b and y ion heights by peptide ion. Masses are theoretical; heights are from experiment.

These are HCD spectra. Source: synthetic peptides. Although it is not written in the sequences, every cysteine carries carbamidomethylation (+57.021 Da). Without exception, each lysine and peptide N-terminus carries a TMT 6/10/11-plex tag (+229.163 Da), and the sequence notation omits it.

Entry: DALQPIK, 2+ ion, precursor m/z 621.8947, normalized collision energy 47
345.197	100	b1
376.276	52	y1
416.234	82	b2
489.360	9	y2
529.318	41	b3
586.413	34	y3
657.377	20	b4
714.471	1	y4
754.430	1	b5

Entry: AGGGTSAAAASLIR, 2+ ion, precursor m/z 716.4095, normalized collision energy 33
175.119	100	y1
288.203	9	y2
301.207	58	b1
358.229	19	b2
401.287	5	y3
415.250	12	b3
472.272	9	b4
488.319	6	y4
559.356	5	y5
573.319	9	b5
630.393	5	y6
660.351	9	b6
731.389	14	b7
772.468	5	y8
802.426	14	b8
859.500	6	y9
873.463	11	b9
944.500	9	b10
960.547	3	y10
1017.569	4	y11
1031.532	11	b11
1074.590	5	y12
1131.612	21	y13
1144.616	7	b12
1257.700	6	b13

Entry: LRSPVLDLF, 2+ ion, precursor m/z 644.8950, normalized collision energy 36
166.086	5	y1
279.170	3	y2
391.758	5	b5(2+)
448.300	5	b6(2+)
499.355	2	b2
505.813	100	b7(2+)
562.355	8	b8(2+)
586.387	1	b3
782.509	4	b5
895.593	2	b6
1010.620	13	b7

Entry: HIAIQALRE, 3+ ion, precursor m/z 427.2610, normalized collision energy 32
184.118	4	b1(2+)
240.660	15	b2(2+)
276.179	17	b3(2+)
304.162	4	y2
332.721	1	b4(2+)
367.229	100	b1
396.750	2	b5(2+)
417.246	9	y3
480.313	38	b2
488.283	44	y4
551.350	67	b3
616.341	63	y5
664.434	9	b4
729.425	26	y6
800.462	9	y7